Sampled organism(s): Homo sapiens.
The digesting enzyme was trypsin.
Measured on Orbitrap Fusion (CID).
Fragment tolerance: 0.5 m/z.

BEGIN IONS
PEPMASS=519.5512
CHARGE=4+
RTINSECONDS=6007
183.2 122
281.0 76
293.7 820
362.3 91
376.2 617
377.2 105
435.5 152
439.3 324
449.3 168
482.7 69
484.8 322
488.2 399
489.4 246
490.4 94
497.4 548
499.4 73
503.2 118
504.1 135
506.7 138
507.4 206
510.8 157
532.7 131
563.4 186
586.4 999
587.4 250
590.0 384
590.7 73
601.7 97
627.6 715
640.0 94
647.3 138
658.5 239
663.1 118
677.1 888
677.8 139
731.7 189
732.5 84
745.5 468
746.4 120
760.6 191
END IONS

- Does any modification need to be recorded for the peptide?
  Yes, this peptide carries a TMT 6/10/11-plex tag on the N-terminus, carbamidomethylation on C4 and a TMT 6/10/11-plex tag on K14.

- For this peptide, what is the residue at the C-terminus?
  Lysine, symbol K.

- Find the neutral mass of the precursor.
  Take the m/z, subtract 1.00728, multiply what remains by 4, and you get 2074.176 Da.

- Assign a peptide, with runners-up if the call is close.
  (+229.16)-ISGC(+57.02)LHDIQVHPIK(+229.16)
How sure: confident
Alternatives: none in contention

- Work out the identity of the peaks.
  376.2: y(1)
489.4: y(2)
586.4: y(3)
293.7: y(3)²⁺
362.3: y(4)²⁺
532.7: y(7)²⁺
590.0: y(8)²⁺
658.5: y(9)²⁺
439.3: y(9)³⁺
647.3: b(4)
449.3: b(6)²⁺
506.7: b(7)²⁺
563.4: b(8)²⁺
627.6: b(9)²⁺
677.1: b(10)²⁺
745.5: b(11)²⁺
497.4: b(11)³⁺
377.2: y(1) iso1
490.4: y(2) iso1
587.4: y(3) iso1

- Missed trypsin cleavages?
  Zero missed sites.